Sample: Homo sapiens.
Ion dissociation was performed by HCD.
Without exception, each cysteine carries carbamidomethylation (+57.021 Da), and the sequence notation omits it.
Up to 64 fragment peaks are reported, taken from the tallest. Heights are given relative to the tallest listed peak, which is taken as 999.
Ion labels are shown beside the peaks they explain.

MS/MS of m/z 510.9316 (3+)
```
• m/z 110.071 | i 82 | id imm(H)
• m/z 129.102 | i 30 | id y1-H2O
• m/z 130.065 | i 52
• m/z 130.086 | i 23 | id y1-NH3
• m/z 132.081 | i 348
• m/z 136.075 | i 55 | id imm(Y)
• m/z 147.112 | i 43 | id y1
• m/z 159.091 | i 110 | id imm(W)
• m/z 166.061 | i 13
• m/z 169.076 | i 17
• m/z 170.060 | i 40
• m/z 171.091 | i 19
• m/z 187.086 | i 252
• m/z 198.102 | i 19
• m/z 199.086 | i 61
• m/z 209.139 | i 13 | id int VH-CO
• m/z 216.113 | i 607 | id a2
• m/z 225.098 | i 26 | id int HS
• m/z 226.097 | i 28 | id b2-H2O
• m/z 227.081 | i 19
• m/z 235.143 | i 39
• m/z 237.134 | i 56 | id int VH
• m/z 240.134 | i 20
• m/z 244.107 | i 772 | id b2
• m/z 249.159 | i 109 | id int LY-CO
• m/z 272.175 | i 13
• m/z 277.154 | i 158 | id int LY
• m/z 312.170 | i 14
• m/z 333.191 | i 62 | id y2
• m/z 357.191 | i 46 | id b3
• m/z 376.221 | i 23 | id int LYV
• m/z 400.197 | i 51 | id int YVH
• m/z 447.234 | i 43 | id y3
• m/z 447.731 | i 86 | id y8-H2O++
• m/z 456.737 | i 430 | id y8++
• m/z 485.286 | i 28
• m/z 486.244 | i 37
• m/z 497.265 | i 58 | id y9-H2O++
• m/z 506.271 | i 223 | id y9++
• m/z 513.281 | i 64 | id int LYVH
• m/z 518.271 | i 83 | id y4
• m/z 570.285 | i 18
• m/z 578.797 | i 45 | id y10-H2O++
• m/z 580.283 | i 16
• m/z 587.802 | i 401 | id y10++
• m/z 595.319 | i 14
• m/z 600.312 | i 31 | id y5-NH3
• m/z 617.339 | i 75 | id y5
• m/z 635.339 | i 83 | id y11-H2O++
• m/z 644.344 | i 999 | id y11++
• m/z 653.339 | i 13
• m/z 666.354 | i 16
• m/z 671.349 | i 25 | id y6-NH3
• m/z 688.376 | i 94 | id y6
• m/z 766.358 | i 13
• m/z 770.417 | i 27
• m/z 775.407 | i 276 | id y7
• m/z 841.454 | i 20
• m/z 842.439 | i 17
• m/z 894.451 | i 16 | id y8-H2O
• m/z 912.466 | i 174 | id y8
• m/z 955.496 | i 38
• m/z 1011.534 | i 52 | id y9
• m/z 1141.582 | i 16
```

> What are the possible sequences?
GWLYVHSAVANWK - 0.98